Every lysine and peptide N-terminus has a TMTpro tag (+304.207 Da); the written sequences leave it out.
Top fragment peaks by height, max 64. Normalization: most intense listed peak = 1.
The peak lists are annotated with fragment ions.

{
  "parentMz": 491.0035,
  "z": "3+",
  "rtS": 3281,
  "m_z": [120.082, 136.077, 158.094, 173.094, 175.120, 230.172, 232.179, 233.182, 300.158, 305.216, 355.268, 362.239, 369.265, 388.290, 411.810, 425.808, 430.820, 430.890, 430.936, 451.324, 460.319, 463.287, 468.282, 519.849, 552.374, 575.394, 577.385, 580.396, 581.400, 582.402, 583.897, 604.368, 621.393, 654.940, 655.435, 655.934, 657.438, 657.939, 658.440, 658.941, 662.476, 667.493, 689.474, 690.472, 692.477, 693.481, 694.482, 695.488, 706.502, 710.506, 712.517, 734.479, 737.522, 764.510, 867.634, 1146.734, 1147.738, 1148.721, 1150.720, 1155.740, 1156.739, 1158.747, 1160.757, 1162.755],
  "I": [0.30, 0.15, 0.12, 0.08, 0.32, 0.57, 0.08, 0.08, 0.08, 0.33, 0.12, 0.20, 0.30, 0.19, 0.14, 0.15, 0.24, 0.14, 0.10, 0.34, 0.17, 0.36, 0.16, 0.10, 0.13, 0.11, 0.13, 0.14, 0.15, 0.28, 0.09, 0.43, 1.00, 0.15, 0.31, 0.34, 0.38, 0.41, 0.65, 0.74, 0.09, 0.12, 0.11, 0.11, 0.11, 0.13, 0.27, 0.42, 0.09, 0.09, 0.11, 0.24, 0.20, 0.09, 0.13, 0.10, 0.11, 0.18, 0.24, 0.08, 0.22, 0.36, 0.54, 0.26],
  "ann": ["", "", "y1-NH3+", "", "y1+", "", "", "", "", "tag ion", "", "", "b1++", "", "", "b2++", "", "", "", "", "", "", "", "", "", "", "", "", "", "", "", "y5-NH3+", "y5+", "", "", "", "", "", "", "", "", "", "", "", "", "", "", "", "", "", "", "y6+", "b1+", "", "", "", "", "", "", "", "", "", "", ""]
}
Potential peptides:
* KLHVIPR (confidence 0.70)
* something unlisted (confidence 0.30)
Neutral mass: 1469.989 Da

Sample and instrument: In terms of species, the sample is from Mus musculus. Digestion of the proteins employed trypsin. The peptide ions were fragmented by HCD; the mass spectrometer was Orbitrap Exploris 480.